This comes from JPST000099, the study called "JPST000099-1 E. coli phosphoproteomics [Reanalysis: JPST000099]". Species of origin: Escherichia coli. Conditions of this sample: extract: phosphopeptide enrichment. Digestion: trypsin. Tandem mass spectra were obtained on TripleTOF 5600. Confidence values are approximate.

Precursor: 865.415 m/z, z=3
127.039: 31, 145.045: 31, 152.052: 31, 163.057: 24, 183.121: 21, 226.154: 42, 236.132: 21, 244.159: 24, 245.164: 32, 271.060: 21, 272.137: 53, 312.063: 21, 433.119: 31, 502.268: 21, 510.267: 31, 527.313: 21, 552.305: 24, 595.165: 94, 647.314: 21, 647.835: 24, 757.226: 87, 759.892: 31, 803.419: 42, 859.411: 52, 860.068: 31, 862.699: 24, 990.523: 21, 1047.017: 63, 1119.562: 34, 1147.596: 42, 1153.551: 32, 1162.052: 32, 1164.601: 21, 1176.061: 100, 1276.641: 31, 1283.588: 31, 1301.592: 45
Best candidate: RDVRPPAGWEEPGASNNSGDNGSPK
Confidence: possible
Runners-up: none
Neutral mass: 2593.223 Da
Annotated peaks: b2 (272.137); prec-H2O^3 (859.411); y14 (1301.592); b10-NH3 (1147.596); y23-NH3^2 (1153.551); y23^2 (1162.052); b14^2 (759.892); b11-NH3 (1276.641); y14-H2O (1283.588); y5 (502.268); b4 (527.313); b11^2 (647.314); b10 (1164.601)